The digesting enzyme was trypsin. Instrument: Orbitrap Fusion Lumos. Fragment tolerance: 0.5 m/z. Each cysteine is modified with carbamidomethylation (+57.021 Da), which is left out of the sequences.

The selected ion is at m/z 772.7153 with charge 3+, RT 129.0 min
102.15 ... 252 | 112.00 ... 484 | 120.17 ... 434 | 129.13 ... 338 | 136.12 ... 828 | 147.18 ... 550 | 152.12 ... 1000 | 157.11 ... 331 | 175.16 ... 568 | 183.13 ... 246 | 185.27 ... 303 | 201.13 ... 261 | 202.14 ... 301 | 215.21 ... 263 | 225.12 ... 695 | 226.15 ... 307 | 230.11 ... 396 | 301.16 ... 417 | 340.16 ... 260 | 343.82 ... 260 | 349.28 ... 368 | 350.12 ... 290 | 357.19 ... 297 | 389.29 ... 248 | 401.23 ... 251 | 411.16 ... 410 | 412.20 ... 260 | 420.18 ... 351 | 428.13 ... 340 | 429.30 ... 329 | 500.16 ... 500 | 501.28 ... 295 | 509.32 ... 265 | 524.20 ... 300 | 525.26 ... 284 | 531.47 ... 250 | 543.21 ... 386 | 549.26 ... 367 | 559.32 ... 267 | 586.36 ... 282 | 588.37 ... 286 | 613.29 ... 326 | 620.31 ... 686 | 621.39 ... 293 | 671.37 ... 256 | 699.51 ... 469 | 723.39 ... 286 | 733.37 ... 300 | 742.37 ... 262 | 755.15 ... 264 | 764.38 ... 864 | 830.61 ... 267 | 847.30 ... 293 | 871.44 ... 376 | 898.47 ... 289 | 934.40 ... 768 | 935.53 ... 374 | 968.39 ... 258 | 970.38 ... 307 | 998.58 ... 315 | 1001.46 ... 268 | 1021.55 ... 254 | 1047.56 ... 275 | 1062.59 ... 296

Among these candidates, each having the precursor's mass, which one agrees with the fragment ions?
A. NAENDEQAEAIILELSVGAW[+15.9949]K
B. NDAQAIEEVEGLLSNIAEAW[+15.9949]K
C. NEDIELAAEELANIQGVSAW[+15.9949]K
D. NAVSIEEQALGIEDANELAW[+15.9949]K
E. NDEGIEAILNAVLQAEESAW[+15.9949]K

Pick B, NDAQAIEEVEGLLSNIAEAW[+15.9949]K. For the b and y ions, the match counts are 8 for A, 20 for B, 5 for C, 7 for D and 6 for E.

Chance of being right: 90%
Peak annotations: {"y1-H2O": 129.13, "y1": 147.18, "y2 2+": 175.16, "a2": 202.14, "b4 2+": 215.21, "b2": 230.11, "b3": 301.16, "y2": 349.28, "a4": 401.23, "b4-H2O": 411.16, "y3": 420.18, "b5": 500.16, "y4": 549.26, "b6": 613.29, "y5": 620.31, "y5 iso1": 621.39, "y13 2+": 723.39, "y6": 733.37, "b7": 742.37, "b8": 871.44, "y8": 934.40, "y8 iso1": 935.53, "b9": 970.38, "y9": 1047.56}